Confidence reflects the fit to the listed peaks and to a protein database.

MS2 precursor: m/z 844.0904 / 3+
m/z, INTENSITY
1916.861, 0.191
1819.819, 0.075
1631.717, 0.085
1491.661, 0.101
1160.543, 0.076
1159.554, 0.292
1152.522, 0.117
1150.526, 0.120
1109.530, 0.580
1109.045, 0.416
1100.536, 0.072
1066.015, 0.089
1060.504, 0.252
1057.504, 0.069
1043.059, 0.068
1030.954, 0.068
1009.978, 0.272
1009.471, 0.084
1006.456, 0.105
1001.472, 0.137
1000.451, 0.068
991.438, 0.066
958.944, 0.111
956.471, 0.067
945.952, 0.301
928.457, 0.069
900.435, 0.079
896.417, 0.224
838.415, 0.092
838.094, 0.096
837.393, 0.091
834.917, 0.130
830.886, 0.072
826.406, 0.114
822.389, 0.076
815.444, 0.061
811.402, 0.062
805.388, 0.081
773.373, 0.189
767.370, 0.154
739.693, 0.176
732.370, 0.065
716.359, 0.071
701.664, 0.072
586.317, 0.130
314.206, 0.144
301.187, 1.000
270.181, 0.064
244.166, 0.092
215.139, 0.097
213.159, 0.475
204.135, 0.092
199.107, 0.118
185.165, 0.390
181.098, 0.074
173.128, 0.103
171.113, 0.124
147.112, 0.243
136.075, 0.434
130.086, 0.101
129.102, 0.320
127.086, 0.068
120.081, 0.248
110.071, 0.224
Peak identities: 301.187 (y3), 213.159 (b2), 185.165 (a2), 129.102 (y1-H2O), 945.952 (y17^2+), 1159.554 (y21^2+), 1009.978 (y18^2+), 1060.504 (y19^2+), 147.112 (y1), 896.417 (y16^2+), 773.373 (y21^3+), 739.693 (y20^3+), 314.206 (b3), 586.317 (y6), 171.113 (int. GL), 199.107 (int. TP), 130.086 (y1-NH3), 215.139 (int. LT), 838.094 (parent-H2O^3+), 838.415 (parent-NH3^3+), 204.135 (y2), 822.389 (y15-NH3^2+), 181.098 (int. TP-H2O)
Matches:
1. VLTPTQVMNRPSSISW(+31.99)DGLDPGK 85%
Modifications: dioxidation on W16
Formula: C109H176N30O37S
Error: -1.6 ppm
Matched intensity: 51%
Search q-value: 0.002
Organism: Mus musculus
Order not fixed by the main ion series: V1-L2, M8-D17, G18-D20

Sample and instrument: The study covers Homo sapiens and Mus musculus. Conditions of this sample: strain: C57BL/6; material: cerebellum; genotype: wild type; extract: whole tissue lysate (8 M urea); method: Orbitrap Exploris 480. Peptides were generated by digestion with trypsin. Ions fragmented via HCD.